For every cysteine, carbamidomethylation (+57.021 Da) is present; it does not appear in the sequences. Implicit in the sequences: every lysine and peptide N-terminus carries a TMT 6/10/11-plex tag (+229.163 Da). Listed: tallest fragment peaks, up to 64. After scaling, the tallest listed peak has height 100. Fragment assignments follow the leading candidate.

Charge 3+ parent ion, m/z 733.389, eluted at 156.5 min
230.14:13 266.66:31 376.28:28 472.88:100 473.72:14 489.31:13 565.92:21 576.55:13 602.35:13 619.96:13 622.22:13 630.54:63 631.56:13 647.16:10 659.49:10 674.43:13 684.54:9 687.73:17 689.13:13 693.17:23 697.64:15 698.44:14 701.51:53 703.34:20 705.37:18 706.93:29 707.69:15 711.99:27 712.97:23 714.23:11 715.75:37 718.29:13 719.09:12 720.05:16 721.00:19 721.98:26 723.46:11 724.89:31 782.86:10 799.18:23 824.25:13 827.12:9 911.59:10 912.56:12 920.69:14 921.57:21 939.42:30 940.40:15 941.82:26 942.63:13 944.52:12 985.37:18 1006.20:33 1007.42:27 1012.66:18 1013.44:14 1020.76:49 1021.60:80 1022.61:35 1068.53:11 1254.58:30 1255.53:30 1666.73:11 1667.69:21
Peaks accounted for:
376.28 → y(1)
266.66 → y(2)^2
647.16 → y(3)
718.29 → y(4)
944.52 → y(6)
472.88 → y(6)^2
565.92 → y(8)^2
630.54 → y(9)^2
687.73 → y(10)^2
827.12 → y(12)^2
941.82 → y(14)^2
824.25 → b(5)
939.42 → b(6)
1068.53 → b(7)
1254.58 → b(9)
684.54 → b(10)^2
1666.73 → b(13)
701.51 → y(4)-NH3
921.57 → b(6)-H2O
940.40 → b(6) isotope
Rank 1: STQFMDEADILADRK - 99%
Modifications: only the fixed ones
Molecular formula: C89[13C]8H158N22[15N]2O31S
Cleavages seen: 11 of 14
Observed mass: 2197.145 Da
Specificity: one end was not made by the enzyme
Order not fixed by the main ion series: T2-Q3, F4-M5, A8-D9

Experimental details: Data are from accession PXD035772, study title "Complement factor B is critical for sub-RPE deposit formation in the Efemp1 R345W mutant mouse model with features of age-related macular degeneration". The sample under study is from Mus musculus. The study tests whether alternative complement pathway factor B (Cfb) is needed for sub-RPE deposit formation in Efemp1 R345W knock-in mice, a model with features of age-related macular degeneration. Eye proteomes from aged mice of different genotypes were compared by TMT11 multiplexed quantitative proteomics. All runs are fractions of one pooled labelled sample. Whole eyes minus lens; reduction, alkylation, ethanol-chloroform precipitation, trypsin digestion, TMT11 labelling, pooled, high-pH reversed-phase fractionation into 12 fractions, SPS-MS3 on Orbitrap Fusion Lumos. The digestion used trypsin. Fragmentation: CID; instrument: Orbitrap Fusion Lumos. Low-resolution MS/MS; allow 0.5 m/z on fragment masses.